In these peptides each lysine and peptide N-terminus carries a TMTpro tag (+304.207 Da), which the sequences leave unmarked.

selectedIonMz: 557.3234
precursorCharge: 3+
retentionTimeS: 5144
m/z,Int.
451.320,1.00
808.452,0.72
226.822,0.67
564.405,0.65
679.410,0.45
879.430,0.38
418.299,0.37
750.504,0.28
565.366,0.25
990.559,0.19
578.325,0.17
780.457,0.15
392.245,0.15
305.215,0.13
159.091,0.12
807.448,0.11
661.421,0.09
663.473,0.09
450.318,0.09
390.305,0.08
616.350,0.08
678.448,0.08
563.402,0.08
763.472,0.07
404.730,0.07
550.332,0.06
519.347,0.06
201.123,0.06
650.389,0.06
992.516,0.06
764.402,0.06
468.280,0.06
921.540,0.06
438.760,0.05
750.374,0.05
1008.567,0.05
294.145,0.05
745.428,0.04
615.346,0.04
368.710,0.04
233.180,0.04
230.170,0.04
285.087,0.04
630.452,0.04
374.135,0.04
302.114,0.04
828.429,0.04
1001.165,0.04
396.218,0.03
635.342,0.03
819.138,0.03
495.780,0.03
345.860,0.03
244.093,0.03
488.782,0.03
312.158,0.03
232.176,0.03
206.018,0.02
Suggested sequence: SWWDLNIK (almost certain)
Elemental formula: C67[13C]14H122N14[15N]4O19 | Theoretical neutral mass: 1668.9485 Da | Precursor error: -0.1 ppm | Bond coverage: 7 of 7 | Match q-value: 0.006
Peaks accounted for:
451.320 → y1
564.405 → y2
879.430 → b4
578.325 → b2
392.245 → b1
305.215 → whole tag
159.091 → W immonium
661.421 → y3-NH3
678.448 → y3
550.332 → a2
992.516 → b5
764.402 → b3

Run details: For digestion, trypsin was used. The peptides were measured on Orbitrap Fusion Lumos.